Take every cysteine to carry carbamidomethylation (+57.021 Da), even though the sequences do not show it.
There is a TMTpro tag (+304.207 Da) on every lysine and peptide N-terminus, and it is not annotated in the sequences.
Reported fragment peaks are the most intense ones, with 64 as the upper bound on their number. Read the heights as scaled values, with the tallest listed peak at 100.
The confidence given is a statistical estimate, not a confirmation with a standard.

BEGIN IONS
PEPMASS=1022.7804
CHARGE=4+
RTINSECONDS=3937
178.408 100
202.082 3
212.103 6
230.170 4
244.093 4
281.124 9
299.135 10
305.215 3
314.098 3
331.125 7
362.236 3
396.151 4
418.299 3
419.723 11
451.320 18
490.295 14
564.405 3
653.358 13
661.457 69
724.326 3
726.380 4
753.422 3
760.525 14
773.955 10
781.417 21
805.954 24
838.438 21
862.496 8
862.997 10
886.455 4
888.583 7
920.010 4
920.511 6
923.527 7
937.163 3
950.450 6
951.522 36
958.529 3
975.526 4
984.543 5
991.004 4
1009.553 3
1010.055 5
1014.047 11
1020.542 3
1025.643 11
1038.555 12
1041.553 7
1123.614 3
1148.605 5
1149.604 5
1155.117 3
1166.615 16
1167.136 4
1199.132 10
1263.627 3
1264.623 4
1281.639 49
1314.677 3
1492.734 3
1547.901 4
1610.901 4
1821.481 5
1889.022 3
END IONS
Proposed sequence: GQYQGLSQDPNSLSNLDQDLPNNM(ox)IHQVPIK
Reliability: high, 99%
Mods: oxidation on M24 | Matched intensity: 70% | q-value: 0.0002 | Organism: Homo sapiens | Neutral mass: 4087.092 Da | Stretches of unproven order: P10-N11, S12-S14, N15-L16, D17-Q18, P21-I25
What each peak is:
- internal-NS, 202.082
- internal-PN, 212.103
- internal-QD, 244.093
- internal-PNS-H2O, 281.124
- internal-PNS, 299.135
- whole tag, 305.215
- internal-SQD, 331.125
- b1, 362.236
- y1, 451.320
- b2, 490.295
- y2, 564.405
- b3, 653.358
- y3, 661.457
- a4, 753.422
- y4, 760.525
- y11-CH4SO(2+), 773.955
- b4, 781.417
- y11(2+), 805.954
- b5, 838.438
- y12(2+), 862.496
- y12(2+)+i, 862.997
- y5, 888.583
- y13(2+), 920.010
- y13(2+)+i, 920.511
- a6, 923.527
- b6, 951.522
- y14-NH3(2+), 975.526
- y15-CH4SO(2+), 1009.553
- y15-CH4SO(2+)+i, 1010.055
- b7-H2O, 1020.542
- y6, 1025.643
- b7, 1038.555
- y15(2+), 1041.553
- b8-H2O, 1148.605
- b8-H2O+i, 1149.604
- y17(2+), 1155.117
- b8, 1166.615
- b9-H2O, 1263.627
- b9-NH3, 1264.623
- b9, 1281.639
- b11, 1492.734
- y11, 1610.901

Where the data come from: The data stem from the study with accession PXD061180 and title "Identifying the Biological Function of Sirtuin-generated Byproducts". Origin (species): Homo sapiens. Sample details: strain: HCT116; material: cell lysate; extract: soluble fraction after 48-58 °C heat gradient; multiplexed treatments: water control, O-acetyl-ADP-ribose, ADP-ribose, nicotinamide, NAD, AMP (1 mM each). Cleavage enzyme: trypsin. Instrument: Orbitrap Fusion Lumos (fragmentation by HCD).